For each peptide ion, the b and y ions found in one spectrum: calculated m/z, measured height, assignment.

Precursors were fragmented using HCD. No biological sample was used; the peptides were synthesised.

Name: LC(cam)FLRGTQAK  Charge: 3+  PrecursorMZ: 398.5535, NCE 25
147.113=114 "y1";
218.150=38 "y2";
274.122=62 "b2";
330.693=16 "y6²⁺";
345.691=2 "b5²⁺";
346.208=3 "y3";
387.235=51 "y7²⁺";
421.190=7 "b3";
424.726=1 "b7²⁺";
447.256=3 "y4";
460.769=627 "y8²⁺";
488.755=2 "b8²⁺";
504.278=14 "y5";
534.274=1 "b4";
540.785=1000 "y9²⁺";
660.379=5 "y6";
773.463=7 "y7";
848.445=1 "b7";
920.531=2 "y8";
976.503=1 "b8"

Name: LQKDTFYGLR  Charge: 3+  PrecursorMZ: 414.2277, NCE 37
175.119=724 "y1";
242.150=101 "b2";
254.648=7 "y4²⁺";
288.203=86 "y2";
345.224=1000 "y3";
485.272=56 "b4";
508.288=927 "y4";
586.320=28 "b5";
655.356=188 "y5";
733.388=12 "b6";
756.404=173 "y6";
871.431=233 "y7";
999.526=18 "y8"

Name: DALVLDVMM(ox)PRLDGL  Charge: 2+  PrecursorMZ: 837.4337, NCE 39
132.102=42 "y1";
187.071=610 "b2";
300.155=1000 "b3";
399.224=154 "b4";
573.336=27 "y5";
627.335=30 "b6";
670.388=294 "y6";
857.444=36 "b8";
948.464=71 "y8";
1047.533=76 "y9";
1162.559=81 "y10";
1275.644=85 "y11"

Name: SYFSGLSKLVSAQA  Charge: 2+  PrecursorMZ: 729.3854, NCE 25
218.114=769 "y2";
251.103=782 "b2";
289.151=216 "y3";
376.183=480 "y4";
398.171=372 "b3";
435.721=8 "b8²⁺";
475.251=96 "y5";
485.203=158 "b4";
487.287=4 "y10²⁺";
492.263=37 "b9²⁺";
541.798=55 "b10²⁺";
542.225=70 "b5";
585.314=95 "b11²⁺";
588.335=60 "y6";
604.338=112 "y12²⁺";
620.832=100 "b12²⁺";
655.309=200 "b6";
684.862=176 "b13²⁺";
716.430=156 "y7";
742.341=97 "b7";
803.462=457 "y8";
870.436=77 "b8";
916.546=138 "y9";
973.568=331 "y10";
983.520=267 "b9";
1060.600=484 "y11";
1082.588=1000 "b10";
1169.620=230 "b11";
1207.668=229 "y12";
1240.657=387 "b12"

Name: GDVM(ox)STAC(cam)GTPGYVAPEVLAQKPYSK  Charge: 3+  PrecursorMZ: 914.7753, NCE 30
147.113=57 "y1";
199.108=49 "y3²⁺";
234.145=42 "y2";
272.124=345 "b3";
419.159=274 "b4";
494.261=371 "y4";
506.192=63 "b5";
622.356=179 "y5";
630.353=483 "y11²⁺";
665.872=141 "y12²⁺";
750.414=63 "y6";
821.452=244 "y7";
873.975=1000 "y16²⁺";
924.499=70 "y17²⁺";
934.536=185 "y8";
953.009=164 "y18²⁺";
996.376=64 "b10";
1033.025=315 "y19²⁺";
1068.543=231 "y20²⁺";
1119.067=157 "y21²⁺";
1162.583=338 "y22²⁺";
1259.699=801 "y11";
1330.737=352 "y12";
1429.805=73 "y13";
1746.943=70 "y16"

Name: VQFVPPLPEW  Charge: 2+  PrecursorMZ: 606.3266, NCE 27
205.097=198 "y1";
228.134=386 "b2";
375.203=579 "b3";
431.193=585 "y3";
474.271=151 "b4";
738.382=1000 "y6";
781.461=389 "b7"